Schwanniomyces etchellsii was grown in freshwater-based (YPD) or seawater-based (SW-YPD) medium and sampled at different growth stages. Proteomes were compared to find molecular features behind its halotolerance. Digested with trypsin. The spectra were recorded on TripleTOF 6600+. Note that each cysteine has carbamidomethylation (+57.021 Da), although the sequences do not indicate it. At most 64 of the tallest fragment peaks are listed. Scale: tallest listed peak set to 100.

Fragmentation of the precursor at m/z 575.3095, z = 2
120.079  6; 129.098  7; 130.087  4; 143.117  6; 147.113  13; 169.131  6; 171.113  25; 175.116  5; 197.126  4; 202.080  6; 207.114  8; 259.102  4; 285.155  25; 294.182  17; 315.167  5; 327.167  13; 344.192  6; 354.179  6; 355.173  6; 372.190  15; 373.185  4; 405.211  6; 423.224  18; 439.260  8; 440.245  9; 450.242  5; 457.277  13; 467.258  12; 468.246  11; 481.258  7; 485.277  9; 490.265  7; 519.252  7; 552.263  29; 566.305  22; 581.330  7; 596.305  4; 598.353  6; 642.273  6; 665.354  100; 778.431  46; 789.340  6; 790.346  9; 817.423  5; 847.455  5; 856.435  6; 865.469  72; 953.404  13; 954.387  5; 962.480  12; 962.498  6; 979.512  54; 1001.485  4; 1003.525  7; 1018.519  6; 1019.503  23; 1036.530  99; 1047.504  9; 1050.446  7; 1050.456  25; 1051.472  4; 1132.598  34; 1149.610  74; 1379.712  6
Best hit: LGNSLLEEFK (99%)
Modified residues: none
Elemental formula: C52H84N12O17
Matched intensity: 77%
Bonds covered: 9 of 9
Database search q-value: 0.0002
Peak assignments: 120.08 = imm(F) | 130.09 = y1-NH3 | 143.12 = a2 | 147.11 = y1 | 171.11 = b2 | 259.10 = int(GNS) | 285.16 = b3 | 294.18 = y2 | 315.17 = int(NSL) | 344.19 = a4 | 354.18 = b4-H2O | 372.19 = b4 | 405.21 = y3-H2O | 423.22 = y3 | 457.28 = a5 | 467.26 = b5-H2O | 468.25 = b5-NH3 | 481.26 = y8-H2O 2+ | 485.28 = b5 | 490.27 = y8 2+ | 552.26 = y4 | 566.31 = parent-H2O 2+ | 581.33 = b6-NH3 | 598.35 = b6 | 665.35 = y5 | 778.43 = y6 | 847.46 = y7-H2O | 856.44 = b8 | 865.47 = y7 | 962.48 = y8-NH3 | 979.51 = y8 | 1003.53 = b9 | 1018.52 = y9-H2O | 1019.50 = y9-NH3 | 1036.53 = y9 | 1149.61 = parent